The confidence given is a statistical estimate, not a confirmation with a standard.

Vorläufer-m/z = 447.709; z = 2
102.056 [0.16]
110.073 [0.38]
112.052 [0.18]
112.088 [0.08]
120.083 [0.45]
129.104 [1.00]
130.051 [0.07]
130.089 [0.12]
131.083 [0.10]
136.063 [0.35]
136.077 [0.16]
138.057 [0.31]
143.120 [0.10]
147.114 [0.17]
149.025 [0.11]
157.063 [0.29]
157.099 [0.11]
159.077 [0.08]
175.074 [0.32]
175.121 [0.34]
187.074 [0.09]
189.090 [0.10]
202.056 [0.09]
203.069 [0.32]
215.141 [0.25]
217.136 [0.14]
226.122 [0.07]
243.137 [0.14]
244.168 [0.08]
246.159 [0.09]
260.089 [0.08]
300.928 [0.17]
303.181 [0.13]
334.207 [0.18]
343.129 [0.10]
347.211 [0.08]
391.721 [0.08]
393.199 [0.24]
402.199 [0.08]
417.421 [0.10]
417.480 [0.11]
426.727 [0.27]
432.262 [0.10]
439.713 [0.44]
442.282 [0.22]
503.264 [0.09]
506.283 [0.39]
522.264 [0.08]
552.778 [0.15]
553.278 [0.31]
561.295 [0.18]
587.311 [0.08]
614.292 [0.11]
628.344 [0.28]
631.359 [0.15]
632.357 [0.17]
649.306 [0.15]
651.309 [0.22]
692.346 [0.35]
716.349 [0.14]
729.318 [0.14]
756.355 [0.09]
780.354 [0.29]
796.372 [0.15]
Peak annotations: 175.121 [y1], 246.159 [y2], 393.199 [y3], 506.283 [y4], 692.346 [y6], 203.069 [b2], 260.089 [b3], 442.282 [y4-CH4SO], 175.074 [a2], 102.056 [immonium E], 112.088 [immonium R-NH3]
Call: SDGELM[Oxidation]AR, 0.75; SDGELMSR, 0.25
Precursor neutral mass: 893.403 Da

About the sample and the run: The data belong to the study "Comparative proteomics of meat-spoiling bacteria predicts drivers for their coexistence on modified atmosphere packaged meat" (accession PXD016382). Recorded for this sample: material: bacterial cells; medium: meat simulation medium; time: exponential growth phase. The protease here was trypsin. Instrument and fragmentation method: Q Exactive HF-X, HCD.